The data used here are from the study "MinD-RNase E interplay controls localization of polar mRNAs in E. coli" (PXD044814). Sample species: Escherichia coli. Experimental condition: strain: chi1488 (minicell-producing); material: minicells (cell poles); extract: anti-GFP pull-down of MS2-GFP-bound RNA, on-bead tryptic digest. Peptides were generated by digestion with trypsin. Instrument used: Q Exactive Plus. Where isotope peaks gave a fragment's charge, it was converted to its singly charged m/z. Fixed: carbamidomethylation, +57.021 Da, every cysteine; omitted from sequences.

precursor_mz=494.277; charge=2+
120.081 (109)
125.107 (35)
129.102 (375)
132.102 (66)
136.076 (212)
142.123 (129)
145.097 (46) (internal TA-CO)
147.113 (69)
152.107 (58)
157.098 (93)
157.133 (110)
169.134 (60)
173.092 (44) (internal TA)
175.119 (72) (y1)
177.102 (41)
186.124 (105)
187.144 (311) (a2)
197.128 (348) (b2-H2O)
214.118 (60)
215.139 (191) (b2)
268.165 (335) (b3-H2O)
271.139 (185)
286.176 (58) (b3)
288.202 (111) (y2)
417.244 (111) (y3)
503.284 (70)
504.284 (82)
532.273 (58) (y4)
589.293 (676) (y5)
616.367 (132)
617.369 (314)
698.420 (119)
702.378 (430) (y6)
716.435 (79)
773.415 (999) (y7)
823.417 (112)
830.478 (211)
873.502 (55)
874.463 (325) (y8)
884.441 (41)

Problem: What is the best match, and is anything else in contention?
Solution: LTALGDELR (high)

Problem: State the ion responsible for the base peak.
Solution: mz=773.415; ion=y7; description=the last 7 residues (ALGDELR), charge 1+